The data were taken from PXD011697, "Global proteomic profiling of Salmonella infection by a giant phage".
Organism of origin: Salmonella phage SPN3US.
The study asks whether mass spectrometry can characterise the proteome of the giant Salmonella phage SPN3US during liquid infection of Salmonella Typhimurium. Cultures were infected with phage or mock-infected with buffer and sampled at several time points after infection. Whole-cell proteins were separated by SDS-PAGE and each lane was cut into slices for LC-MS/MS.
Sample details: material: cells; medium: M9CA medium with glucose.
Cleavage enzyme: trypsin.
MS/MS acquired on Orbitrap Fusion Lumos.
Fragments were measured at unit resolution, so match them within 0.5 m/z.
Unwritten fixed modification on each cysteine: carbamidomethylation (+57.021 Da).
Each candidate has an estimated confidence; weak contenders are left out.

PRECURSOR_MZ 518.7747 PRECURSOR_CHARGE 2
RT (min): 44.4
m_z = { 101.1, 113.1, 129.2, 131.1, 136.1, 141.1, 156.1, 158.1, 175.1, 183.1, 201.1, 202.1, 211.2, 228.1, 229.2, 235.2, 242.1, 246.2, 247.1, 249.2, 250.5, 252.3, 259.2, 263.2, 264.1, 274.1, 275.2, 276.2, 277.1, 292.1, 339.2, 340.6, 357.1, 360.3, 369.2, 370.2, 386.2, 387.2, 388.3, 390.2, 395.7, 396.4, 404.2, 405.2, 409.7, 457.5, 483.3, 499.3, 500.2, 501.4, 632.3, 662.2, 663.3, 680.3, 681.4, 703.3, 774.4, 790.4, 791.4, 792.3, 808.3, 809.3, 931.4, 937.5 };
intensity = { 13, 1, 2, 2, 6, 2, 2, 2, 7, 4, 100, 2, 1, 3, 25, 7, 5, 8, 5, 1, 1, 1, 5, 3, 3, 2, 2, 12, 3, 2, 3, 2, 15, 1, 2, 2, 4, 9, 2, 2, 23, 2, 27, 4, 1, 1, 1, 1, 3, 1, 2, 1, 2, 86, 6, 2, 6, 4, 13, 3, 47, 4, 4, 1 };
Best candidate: DLQYLQTR [very high]
Modified residues: none; Monoisotopic mass: 1035.5349 Da; Precursor mass error: -0.1 ppm; Share of listed intensity explained: 78%; Bond coverage: 5 of 7; From protein: Putative virion structural protein 5 (SPN3US_0051, G5DEE4); Residues: 168-175; Neutral mass: 1035.535 Da; Order not shown by the fragments: D1-L2, Y4-L5
Annotated peaks: {"175.1": "y(1)", "276.2": "y(2)", "404.2": "y(3)", "680.3": "y(5)", "340.6": "y(5)^2", "808.3": "y(6)", "229.2": "b(2)", "357.1": "b(3)", "386.2": "y(3)-H2O", "387.2": "y(3)-NH3", "500.2": "y(4)-NH3", "663.3": "y(5)-NH3", "790.4": "y(6)-H2O", "791.4": "y(6)-NH3", "395.7": "y(6)-H2O^2", "339.2": "b(3)-H2O", "201.1": "a(2)", "136.1": "Y immonium", "388.3": "y(3)-NH3 13C", "405.2": "y(3) 13C", "501.4": "y(4)-NH3 13C", "681.4": "y(5) 13C", "792.3": "y(6)-NH3 13C", "809.3": "y(6) 13C"}